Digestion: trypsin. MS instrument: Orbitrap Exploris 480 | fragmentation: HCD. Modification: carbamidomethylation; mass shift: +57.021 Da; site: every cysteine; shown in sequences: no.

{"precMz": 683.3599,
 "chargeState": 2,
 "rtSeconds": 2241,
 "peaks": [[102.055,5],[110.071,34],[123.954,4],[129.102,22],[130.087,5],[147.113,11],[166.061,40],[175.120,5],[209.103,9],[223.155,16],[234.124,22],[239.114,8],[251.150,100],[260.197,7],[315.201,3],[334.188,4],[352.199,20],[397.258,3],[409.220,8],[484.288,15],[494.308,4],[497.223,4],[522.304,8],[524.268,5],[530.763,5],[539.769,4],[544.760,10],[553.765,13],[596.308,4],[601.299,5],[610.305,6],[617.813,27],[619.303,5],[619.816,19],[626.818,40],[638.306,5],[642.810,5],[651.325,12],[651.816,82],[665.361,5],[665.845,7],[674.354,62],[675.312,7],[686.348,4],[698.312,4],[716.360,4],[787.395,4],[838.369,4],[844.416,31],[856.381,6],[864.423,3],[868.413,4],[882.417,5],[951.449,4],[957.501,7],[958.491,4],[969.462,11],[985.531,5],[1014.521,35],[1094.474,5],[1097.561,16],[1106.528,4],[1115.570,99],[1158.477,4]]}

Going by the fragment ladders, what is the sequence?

From precursor m/z 683.3599 and charge 2+, the neutral mass comes to 1364.705 Da.

In the y series, reading runs from the C-terminus and begins at water plus a proton (19.018):
y1 147.113: +128.095 = K
y2 260.197: +113.084 = L/I
y3 397.258: +137.061 = H
y4 484.288: +87.030 = S
y6 686.348: +202.060 = maybe A + M, or D + S; order not shown
y7 787.395: +101.047 = T
y8 844.416: +57.021 = G
y9 957.501: +113.085 = L/I
y10 1014.521: +57.020 = G
y11 1115.570: +101.049 = T
Taking the last y ion from MH+ leaves 250.14 = maybe H + L/I; order not shown

The b ladder begins at 1.007 (a proton) and is read from the N-terminus:
b2 251.150: +250.143 = maybe H + L/I; order not shown
b3 352.199: +101.049 = T
b4 409.220: +57.021 = G
b5 522.304: +113.084 = L/I
b(n) 969.462: +447.158 = residues left unassigned
b(n) 1106.528: +137.066 = H
Difference between MH+ less water and the last b ion: 241.17 = maybe K + L/I; order not shown

That gives [250.143]TGLGT[202.060]SHLK; these steps do not settle the rest. Leu and Ile weigh the same, so both are written L.

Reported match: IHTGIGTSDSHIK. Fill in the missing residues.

Gap 250.143 -> IH (250.143)
Gap 202.060 -> SD (202.059)
Whole peptide: calculated 1364.705 Da, measured 1364.705.

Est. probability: 0.99
Annotated peaks:
y1 147.113
y2 260.197
y3 397.258
y4 484.288
y6 686.348
y7 787.395
y8 844.416
y9 957.501
y10 1014.521
y11 1115.570
y12 2+ 626.818
b2 251.150
b3 352.199
b4 409.220
b5 522.304
b10 969.462
b11 1106.528
b11 2+ 553.765
b12 2+ 610.305
y1-H2O 129.102
y1-NH3 130.087
y11-H2O 1097.561
y12-H2O 2+ 617.813
b3-H2O 334.188
b9-H2O 864.423
b10-H2O 951.449
b11-H2O 2+ 544.760
b12-H2O 2+ 601.299
a2 223.155
a5 494.308
prec-H2O 2+ 674.354
internal HT 239.114
H immonium 110.071